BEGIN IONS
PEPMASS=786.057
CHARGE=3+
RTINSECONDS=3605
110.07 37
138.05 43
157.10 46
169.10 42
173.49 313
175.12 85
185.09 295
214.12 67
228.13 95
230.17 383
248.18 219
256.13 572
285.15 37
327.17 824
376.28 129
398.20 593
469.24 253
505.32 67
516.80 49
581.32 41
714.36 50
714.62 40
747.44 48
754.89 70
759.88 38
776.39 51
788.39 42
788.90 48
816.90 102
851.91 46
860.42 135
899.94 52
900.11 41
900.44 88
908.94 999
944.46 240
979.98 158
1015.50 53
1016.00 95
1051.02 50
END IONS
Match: [Acetyl]-AAAAAAAPSGGGGGGEEERLEEK[TMT6plex], probability 99%
Theoretical neutral mass: 2355.1505 Da; Matched intensity: 86%; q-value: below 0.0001; Observed mass: 2355.149 Da
Assigned peaks: {"a(2)": 157.10, "AP internal": 169.10, "b(2)": 185.09, "AAA internal": 214.12, "a(3)": 228.13, "cleaved tag": 230.17, "b(3)": 256.13, "AAAA internal": 285.15, "b(4)": 327.17, "y(1)": 376.28, "b(5)": 398.20, "b(6)": 469.24, "y(2)": 505.32, "y(6)++": 516.80, "y(7)++": 581.32, "y(4)": 747.44, "y(12)++": 759.88, "y(13)++": 788.39, "y(13)++ iso1": 788.90, "y(14)++": 816.90, "y(15)-NH3++": 851.91, "y(15)++": 860.42, "y(16)-H2O++": 899.94, "y(16)-NH3++": 900.44, "y(16)++": 908.94, "y(17)++": 944.46, "y(18)++": 979.98, "y(19)++": 1015.50, "y(19)++ iso1": 1016.00, "y(20)++": 1051.02}

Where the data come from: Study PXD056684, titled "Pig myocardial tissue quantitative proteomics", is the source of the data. Origin (species): Sus scrofa domesticus. Sample conditions: strain: Large White; material: myocardial tissue. Digestion was done with trypsin. How were the spectra acquired? On Orbitrap Fusion, using HCD.